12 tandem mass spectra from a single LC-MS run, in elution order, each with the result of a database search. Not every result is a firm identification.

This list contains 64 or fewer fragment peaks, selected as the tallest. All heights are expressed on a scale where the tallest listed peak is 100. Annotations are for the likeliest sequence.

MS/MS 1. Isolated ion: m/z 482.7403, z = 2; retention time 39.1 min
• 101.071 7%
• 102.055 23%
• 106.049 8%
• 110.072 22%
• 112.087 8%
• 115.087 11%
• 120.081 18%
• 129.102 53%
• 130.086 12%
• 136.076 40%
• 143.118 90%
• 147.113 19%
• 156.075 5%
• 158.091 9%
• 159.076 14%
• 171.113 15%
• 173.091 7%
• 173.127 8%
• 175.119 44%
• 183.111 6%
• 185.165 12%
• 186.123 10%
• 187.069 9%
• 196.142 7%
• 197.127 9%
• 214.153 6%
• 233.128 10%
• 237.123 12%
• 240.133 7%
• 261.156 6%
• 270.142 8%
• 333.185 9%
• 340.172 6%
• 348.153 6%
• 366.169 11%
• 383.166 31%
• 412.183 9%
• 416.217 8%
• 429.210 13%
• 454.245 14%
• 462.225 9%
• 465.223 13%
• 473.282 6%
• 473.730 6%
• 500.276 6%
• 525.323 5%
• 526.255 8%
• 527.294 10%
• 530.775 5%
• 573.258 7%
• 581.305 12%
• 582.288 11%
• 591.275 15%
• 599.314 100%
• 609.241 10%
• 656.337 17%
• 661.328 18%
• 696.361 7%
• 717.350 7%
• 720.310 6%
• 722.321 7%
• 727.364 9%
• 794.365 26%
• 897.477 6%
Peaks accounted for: y1 106.049, y3 366.169, y5 609.241, y7 794.365, b2 171.113, b6 599.314, b7 696.361, y3-H2O 348.153, y6-NH3 720.310, b6-H2O 581.305, b6-NH3 582.288, b7-NH3(2+) 340.172, a2 143.118, parent-H2O(2+) 473.730, internal GKEN 429.210, E immonium 102.055, Y immonium 136.076
Possible sequences:
  GIGKENPYS, 95%

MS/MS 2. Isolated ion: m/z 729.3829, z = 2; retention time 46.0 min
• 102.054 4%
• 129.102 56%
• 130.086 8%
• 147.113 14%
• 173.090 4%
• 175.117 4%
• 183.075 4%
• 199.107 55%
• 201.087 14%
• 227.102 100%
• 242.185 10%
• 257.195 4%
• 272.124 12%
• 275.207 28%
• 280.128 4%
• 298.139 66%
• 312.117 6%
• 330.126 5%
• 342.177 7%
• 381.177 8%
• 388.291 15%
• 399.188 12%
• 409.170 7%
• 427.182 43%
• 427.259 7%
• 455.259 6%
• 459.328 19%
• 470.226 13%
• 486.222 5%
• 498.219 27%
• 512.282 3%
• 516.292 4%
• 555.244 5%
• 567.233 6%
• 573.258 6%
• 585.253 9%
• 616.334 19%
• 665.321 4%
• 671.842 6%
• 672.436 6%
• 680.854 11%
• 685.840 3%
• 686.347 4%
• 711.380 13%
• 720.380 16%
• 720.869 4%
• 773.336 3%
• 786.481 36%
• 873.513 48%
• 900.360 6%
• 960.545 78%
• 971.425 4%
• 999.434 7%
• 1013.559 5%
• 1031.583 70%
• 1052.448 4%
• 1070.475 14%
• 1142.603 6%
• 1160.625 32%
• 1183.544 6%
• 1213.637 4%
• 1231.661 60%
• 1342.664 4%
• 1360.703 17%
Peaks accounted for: y1 147.113, y2 275.207, y3 388.291, y4 459.328, y7 672.436, y9 786.481, y10 873.513, y11 960.545, y12 1031.583, y12(2+) 516.292, y13 1160.625, y14 1231.661, y14(2+) 616.334, y15 1360.703, y15(2+) 680.854, b2 227.102, b3 298.139, b4 427.182, b5 498.219, b6 585.253, b11 900.360, b12 999.434, b13 1070.475, y1-H2O 129.102, y1-NH3 130.086, y2-H2O 257.195, b3-H2O 280.128, b4-H2O 409.170, a2 199.107, a4 399.188, a5 470.226, parent-H2O(2+) 720.380, parent-NH3(2+) 720.869, internal EA-CO 173.090, internal EA-H2O 183.075, internal EA 201.087, internal LK 242.185, internal AEA 272.124, internal EAE-H2O 312.117, internal EAE 330.126, E immonium 102.054
Possible sequences:
  PEAEASSGGGGVALKK, 99%

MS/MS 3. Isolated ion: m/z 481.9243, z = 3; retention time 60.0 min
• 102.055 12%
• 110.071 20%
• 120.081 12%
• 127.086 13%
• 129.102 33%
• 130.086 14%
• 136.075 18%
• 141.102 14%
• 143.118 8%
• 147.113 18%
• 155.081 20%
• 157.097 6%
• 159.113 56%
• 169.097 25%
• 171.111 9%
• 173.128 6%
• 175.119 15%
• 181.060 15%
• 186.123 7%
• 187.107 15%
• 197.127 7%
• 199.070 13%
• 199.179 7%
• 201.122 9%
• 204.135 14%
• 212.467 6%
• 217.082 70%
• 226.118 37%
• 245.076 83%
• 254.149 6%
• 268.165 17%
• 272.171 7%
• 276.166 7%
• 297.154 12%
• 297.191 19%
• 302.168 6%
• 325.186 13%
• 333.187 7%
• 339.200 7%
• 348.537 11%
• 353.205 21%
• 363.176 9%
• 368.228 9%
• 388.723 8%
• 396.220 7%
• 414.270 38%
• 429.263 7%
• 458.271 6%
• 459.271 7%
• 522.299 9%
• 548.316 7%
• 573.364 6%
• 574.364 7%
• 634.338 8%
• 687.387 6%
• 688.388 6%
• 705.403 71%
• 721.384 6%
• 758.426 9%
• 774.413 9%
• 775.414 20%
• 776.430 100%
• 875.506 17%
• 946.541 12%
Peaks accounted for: y1 147.113, y2 204.135, y3(2+) 159.113, y4 414.270, y5(2+) 276.166, y7 705.403, y7(2+) 353.205, y8 776.430, y8(2+) 388.723, y9 875.506, y10 946.541, y11(2+) 522.299, b2 245.076, y1-H2O 129.102, y1-NH3 130.086, y2-H2O 186.123, y2-NH3 187.107, a2 217.082, internal GP-CO 127.086, internal PA-CO 141.102, internal AV-CO 143.118, internal GP 155.081, internal VG 157.097, internal PA 169.097, internal AV 171.111, internal GPA 226.118, internal VGP 254.149, internal PAV 268.165, internal VGPA 325.186, internal PAVA 339.200, internal APGH 363.176, E immonium 102.055, H immonium 110.071
Possible sequences:
  DEVGPAVAPGHPLGK, 99%

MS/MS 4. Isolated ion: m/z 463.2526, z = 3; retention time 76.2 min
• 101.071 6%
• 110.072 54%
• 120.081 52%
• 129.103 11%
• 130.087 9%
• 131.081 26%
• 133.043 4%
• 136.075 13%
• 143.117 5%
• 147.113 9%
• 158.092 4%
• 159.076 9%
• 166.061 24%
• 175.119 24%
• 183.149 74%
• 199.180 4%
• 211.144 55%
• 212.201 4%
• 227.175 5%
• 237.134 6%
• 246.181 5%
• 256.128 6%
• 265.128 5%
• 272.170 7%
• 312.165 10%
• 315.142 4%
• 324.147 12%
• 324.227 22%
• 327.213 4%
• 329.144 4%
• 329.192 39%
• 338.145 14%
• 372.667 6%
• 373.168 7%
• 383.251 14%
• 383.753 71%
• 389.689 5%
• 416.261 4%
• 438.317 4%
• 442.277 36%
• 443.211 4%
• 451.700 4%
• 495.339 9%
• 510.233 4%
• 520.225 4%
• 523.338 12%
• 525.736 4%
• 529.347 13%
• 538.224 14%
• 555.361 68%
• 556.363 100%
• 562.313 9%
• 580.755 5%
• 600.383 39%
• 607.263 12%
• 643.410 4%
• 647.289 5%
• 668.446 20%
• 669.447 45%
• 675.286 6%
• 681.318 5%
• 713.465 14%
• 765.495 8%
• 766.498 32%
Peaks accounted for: y1 175.119, y3 416.261, y4 529.347, y5 600.383, y6 713.465, y10(2+) 562.313, b1 166.061, b2 265.128, b5 538.224, b6 675.286, b6(2+) 338.145, y1-NH3 158.092, b6-H2O(2+) 329.144, a2 237.134, a5 510.233, a6 647.289, Q immonium 101.071, H immonium 110.072
Possible sequences:
  (fo)-HVTGDHLALLQR, 70%
  none of these, 30%

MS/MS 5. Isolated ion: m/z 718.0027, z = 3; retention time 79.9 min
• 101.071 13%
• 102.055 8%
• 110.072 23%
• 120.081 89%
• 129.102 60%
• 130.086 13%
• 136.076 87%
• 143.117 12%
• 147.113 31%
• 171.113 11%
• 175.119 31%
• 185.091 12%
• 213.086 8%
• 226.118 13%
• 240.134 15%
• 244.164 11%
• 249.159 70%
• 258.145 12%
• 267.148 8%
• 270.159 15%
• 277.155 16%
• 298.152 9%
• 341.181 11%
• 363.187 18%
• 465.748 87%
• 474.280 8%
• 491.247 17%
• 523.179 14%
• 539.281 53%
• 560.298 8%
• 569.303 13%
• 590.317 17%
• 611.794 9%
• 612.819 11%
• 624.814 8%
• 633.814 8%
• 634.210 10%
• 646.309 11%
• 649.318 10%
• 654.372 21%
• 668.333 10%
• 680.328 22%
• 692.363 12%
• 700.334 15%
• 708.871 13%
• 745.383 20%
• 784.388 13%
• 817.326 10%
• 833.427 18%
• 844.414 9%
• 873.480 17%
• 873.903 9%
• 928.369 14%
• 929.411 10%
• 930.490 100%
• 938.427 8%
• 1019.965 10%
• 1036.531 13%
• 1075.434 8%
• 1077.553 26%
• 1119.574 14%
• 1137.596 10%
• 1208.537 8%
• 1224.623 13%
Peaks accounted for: y1 147.113, y3 363.187, y4 491.247, y5 590.317, y7 833.427, y8 930.490, y8(2+) 465.748, y9 1077.553, y9(2+) 539.281, y10 1224.623, y10(2+) 612.819, y14(2+) 873.903, y15(2+) 938.427, y16(2+) 1019.965, b2 277.155, b5 649.318, b7 928.369, b8 1075.434, y1-H2O 129.102, y1-NH3 130.086, y2-H2O 258.145, y11-NH3(2+) 668.333, y15-H2O(2+) 929.411, a2 249.159, internal PD-CO 185.091, internal PD 213.086, internal PDK 341.181, internal KDC(triox)Q 523.179, Q immonium 101.071, E immonium 102.055, F immonium 120.081, Y immonium 136.076
Possible sequences:
  LYEKDC(triox)QFFPDKVQSEK, 85%
  none of these, 15%

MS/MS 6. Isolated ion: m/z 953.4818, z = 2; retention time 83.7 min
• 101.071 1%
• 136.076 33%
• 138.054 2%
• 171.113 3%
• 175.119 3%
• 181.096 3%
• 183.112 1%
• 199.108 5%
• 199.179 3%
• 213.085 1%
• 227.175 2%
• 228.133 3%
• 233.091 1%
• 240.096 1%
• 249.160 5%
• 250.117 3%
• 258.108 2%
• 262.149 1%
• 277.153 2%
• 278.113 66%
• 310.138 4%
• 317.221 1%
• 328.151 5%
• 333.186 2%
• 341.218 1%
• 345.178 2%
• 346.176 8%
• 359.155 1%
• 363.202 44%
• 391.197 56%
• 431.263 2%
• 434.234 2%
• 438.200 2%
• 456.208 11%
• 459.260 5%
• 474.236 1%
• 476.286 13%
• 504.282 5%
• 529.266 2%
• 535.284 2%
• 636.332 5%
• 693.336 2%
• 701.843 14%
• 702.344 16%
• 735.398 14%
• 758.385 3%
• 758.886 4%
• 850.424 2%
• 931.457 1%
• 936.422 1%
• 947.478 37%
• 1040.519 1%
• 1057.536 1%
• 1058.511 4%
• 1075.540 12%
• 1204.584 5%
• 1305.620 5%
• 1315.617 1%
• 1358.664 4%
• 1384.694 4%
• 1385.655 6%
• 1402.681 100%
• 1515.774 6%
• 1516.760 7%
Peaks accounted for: y1 175.119, y2 262.149, y3 333.186, y4 434.234, y5 535.284, y6 636.332, y7 735.398, y8 850.424, y9 947.478, y10 1075.540, y11 1204.584, y12 1305.620, y13 1402.681, y13(2+) 701.843, y14 1515.774, y14(2+) 758.385, b3 278.113, b4 391.197, b5 504.282, y10-H2O 1057.536, y10-NH3 1058.511, y10-H2O(2+) 529.266, y13-NH3 1385.655, y13-NH3(2+) 693.336, a3 250.117, a4 363.202, a5 476.286, internal PT-CO 171.113, internal PT-H2O 181.096, internal PT 199.108, internal II-CO 199.179, internal PD 213.085, internal II 227.175, internal YI-CO 249.160, internal Q(deam)Q 258.108, internal YI 277.153, internal PTQ(deam)-H2O 310.138, internal PTQ(deam) 328.151, internal TQ(deam)Q 359.155, internal PTQ(deam)Q 456.208, Q immonium 101.071, Y immonium 136.076, y13(2+) isotope 702.344, y14(2+) isotope 758.886
Possible sequences:
  GGYIIPTQ(deam)QPDVTTTASR, 99%

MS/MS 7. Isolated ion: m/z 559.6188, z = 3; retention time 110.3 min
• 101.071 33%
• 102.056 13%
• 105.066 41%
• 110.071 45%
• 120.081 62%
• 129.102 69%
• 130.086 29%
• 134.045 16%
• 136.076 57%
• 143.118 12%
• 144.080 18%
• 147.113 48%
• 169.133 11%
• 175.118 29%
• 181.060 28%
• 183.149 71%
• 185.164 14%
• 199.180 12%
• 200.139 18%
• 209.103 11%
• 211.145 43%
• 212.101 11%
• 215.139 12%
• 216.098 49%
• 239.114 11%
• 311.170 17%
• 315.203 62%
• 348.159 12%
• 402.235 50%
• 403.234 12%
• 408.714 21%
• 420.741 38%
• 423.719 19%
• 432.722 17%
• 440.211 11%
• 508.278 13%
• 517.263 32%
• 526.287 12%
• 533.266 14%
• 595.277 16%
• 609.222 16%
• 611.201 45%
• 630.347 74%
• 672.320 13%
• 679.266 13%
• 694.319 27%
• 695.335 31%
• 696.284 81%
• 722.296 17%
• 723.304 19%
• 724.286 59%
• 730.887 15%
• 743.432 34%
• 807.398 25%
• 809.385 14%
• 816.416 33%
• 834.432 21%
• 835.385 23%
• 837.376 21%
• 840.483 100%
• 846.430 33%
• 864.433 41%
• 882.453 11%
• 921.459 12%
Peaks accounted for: y1 147.113, y3 315.203, y4 402.235, y5 517.263, y6 630.347, y7 743.432, y8 840.483, y8(2+) 420.741, b2 216.098, b6 611.201, b7 724.286, b8 837.376, y1-H2O 129.102, y1-NH3 130.086, y2-H2O 200.139, internal PLLDS 526.287, Q immonium 101.071
Possible sequences:
  SQQEGGILPLLDSPAK with an aluminium ion in place of three protons (+23.958 Da); the site is not settled, 90%

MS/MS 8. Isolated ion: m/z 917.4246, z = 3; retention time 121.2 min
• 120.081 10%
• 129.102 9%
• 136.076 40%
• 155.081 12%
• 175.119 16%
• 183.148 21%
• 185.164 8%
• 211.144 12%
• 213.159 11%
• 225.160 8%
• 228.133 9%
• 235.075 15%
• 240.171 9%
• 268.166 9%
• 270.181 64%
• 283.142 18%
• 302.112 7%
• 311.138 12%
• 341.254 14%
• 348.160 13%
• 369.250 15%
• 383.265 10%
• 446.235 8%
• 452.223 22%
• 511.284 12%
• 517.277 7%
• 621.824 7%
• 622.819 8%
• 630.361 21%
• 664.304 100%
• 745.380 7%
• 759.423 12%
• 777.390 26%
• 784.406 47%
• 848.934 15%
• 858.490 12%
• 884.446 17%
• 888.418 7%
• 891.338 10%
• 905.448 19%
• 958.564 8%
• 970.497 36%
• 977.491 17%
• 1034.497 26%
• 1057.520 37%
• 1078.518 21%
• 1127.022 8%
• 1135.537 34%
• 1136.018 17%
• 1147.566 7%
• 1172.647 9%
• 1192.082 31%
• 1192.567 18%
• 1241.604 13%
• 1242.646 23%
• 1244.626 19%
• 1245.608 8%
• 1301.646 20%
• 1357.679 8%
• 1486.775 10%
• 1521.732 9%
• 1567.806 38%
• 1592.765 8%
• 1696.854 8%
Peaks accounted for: y1 175.119, y3 452.223, y5 664.304, y6 777.390, y7 905.448, y8 1034.497, y9 1147.566, y10 1244.626, y10(2+) 622.819, y11 1301.646, y13 1521.732, y14 1592.765, b2 311.138, b6 891.338, y7-NH3 888.418, a2 283.142, internal VAG 228.133, internal PAV 268.166, F immonium 120.081, Y immonium 136.076
Possible sequences:
  YFYDQC(pam)PAVAGYGPIEQLPDYNR, 70%
  none of these, 30%

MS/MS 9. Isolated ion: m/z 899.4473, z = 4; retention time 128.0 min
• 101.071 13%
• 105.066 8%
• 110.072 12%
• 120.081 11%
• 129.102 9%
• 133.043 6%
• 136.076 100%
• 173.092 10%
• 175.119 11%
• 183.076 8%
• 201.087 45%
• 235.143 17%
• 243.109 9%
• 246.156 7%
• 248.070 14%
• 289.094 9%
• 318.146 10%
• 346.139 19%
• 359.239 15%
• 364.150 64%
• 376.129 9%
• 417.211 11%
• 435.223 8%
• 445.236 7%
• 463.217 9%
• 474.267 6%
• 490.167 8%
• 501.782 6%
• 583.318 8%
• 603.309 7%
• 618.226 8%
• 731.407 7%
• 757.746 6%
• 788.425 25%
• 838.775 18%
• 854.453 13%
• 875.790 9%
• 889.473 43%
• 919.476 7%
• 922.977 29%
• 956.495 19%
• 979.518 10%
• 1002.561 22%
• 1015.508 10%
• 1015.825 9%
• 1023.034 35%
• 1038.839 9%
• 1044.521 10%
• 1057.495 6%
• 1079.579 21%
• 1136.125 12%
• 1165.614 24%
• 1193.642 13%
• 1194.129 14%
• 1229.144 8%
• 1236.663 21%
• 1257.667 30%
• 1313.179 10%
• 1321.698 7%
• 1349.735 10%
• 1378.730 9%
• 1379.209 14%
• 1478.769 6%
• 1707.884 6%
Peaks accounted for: y1 175.119, y2 246.156, y3 359.239, y4 474.267, y5 603.309, y6 731.407, y7 788.425, y8 889.473, y8(2+) 445.236, y9 1002.561, y9(2+) 501.782, y10 1165.614, y10(2+) 583.318, y11 1236.663, y12 1349.735, y13 1478.769, y16 1707.884, y16(2+) 854.453, y17(2+) 922.977, y18(2+) 979.518, y19(2+) 1023.034, y20(2+) 1079.579, y21(2+) 1136.125, y21(3+) 757.746, y22(2+) 1193.642, y23(2+) 1229.144, y24(2+) 1257.667, y24(3+) 838.775, y25(2+) 1321.698, y26(2+) 1378.730, y26(3+) 919.476, y28(3+) 1015.508, y29(3+) 1044.521, b2 201.087, b3 364.150, b4 463.217, y25-NH3(2+) 1313.179, b2-H2O 183.076, b3-H2O 346.139, a2 173.092, a4 435.223, internal QN 243.109, internal SC(cam) 248.070, internal C(cam)Q 289.094, internal SC(cam)Q 376.129, Q immonium 101.071, H immonium 110.072, C(cam) immonium 133.043, Y immonium 136.076
Possible sequences:
  EAYVSC(cam)QNQGADLLSIHSAAELAYITGKEDIAR via the M+1 peak, 95%

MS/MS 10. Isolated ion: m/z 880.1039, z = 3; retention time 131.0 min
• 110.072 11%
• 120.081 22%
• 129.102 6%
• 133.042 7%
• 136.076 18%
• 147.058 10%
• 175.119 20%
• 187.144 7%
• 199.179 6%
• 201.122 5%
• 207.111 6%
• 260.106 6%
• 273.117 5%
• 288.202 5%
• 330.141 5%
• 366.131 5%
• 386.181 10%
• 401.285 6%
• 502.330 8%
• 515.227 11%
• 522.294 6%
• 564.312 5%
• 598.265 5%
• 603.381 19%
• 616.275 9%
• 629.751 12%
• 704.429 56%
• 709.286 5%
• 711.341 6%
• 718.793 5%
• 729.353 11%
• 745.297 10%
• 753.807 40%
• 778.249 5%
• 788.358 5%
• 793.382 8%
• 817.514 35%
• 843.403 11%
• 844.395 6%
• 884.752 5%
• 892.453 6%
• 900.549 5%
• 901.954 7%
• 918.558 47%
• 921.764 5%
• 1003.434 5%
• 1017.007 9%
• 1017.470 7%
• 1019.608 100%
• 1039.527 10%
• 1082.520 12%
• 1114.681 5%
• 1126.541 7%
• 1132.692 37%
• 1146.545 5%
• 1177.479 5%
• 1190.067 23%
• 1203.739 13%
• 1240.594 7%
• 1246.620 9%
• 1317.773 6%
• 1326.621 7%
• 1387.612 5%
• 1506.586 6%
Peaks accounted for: y1 175.119, y2 288.202, y3 401.285, y4 502.330, y5 603.381, y6 704.429, y7 817.514, y8 918.558, y9 1019.608, y10 1132.692, y11 1203.739, y12 1317.773, b3 386.181, b4 515.227, b5 616.275, b6 729.353, b7 843.403, b8 1003.434, b9 1177.479, b13 1506.586, b13(2+) 753.807, y8-H2O 900.549, y10-H2O 1114.681, b5-H2O 598.265, b6-H2O 711.341, b12-H2O(2+) 709.286, b13-NH3(2+) 745.297, internal SNA 273.117, internal GSNA 330.141, H immonium 110.072, F immonium 120.081, C(cam) immonium 133.042
Possible sequences:
  TFHETLNC(cam)C(pam)GSNALTTLTTTILR, 90%

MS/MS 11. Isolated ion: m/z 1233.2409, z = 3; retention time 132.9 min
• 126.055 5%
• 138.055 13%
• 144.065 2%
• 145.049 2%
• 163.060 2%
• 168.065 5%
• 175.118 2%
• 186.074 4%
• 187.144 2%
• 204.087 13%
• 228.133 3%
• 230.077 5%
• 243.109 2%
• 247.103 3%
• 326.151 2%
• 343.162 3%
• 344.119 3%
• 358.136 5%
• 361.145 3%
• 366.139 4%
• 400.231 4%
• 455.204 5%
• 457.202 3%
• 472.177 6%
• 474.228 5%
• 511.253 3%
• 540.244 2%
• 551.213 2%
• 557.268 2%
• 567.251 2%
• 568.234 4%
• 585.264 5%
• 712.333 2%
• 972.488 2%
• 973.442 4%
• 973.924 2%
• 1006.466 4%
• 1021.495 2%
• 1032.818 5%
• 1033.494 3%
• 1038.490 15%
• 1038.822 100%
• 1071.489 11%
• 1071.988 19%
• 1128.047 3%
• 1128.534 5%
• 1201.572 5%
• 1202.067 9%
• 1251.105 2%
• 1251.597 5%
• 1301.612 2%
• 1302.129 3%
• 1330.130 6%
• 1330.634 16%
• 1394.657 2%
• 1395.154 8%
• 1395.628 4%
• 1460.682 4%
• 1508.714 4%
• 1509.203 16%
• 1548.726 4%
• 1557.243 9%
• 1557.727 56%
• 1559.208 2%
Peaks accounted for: y1 175.118, y4 400.231, y9 1021.495, y9(2+) 511.253, y16(2+) 973.442, y18(2+) 1071.489, y19(2+) 1128.047, y20(2+) 1201.572, y21(2+) 1251.105, y22(2+) 1301.612, y23(2+) 1330.130, y24(2+) 1394.657, y26(2+) 1508.714, y27(2+) 1557.243, b2 228.133, b3 343.162, b5 457.202, b6 585.264, y8-NH3(2+) 474.228, y27-NH3(2+) 1548.726, b6-H2O 567.251, b6-NH3 568.234, a6 557.268, y18(2+) isotope 1071.988, y20(2+) isotope 1202.067, y21(2+) isotope 1251.597, y23(2+) isotope 1330.634, y24(2+) isotope 1395.154
Possible sequences:
  INDGGQPPMEGTVFLPVTFC(cam)QC(cam)VEGSC(cam)FR(me)PAGR, 80%
  none of these, 20%

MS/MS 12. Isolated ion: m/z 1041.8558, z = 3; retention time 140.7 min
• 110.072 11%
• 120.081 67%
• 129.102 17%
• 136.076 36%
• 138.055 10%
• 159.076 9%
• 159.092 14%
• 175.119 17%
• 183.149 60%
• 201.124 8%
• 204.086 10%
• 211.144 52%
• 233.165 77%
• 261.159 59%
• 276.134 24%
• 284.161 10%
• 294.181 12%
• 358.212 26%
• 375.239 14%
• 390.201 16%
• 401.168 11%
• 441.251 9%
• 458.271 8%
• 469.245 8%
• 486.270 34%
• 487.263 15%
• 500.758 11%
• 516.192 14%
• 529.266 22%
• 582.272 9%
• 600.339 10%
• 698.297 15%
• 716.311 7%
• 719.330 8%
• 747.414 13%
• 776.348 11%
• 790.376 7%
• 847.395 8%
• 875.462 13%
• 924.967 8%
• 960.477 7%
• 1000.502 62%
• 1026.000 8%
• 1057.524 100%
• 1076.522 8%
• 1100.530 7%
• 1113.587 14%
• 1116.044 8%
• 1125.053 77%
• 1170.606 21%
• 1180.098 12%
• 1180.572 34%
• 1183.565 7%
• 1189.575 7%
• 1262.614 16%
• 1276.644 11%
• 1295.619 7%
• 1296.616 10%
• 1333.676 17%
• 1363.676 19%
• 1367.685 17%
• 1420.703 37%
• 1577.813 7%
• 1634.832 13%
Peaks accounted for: y1 175.119, y4 582.272, y5 776.348, y6 847.395, y7 960.477, y8 1057.524, y8(2+) 529.266, y9 1170.606, y10 1333.676, y11 1420.703, y13 1634.832, y15(2+) 924.967, y17(2+) 1026.000, y18(2+) 1076.522, y19(2+) 1125.053, y21(2+) 1262.614, y23(2+) 1367.685, b2 261.159, b3 390.201, b5 600.339, b6 747.414, b7 875.462, y19-H2O(2+) 1116.044, y20-NH3(2+) 1180.572, b4-H2O 469.245, a2 233.165, internal PI-CO 183.149, internal VT 201.124, internal PI 211.144, internal FQ 276.134, internal PIF 358.212, internal PTSD 401.168, internal PIFQ 486.270, internal PTSDD 516.192, H immonium 110.072, F immonium 120.081, Y immonium 136.076
Possible sequences:
  FLEPIFQPTSDDVTISYLPLAH(cam)MFER, 70%
  none of these, 30%

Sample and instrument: The sample comes from Mus musculus. The sample: genotype: wild type; material: intestine; extract: integral membrane fraction (carbonate-extracted); time: adult. Protease used: trypsin.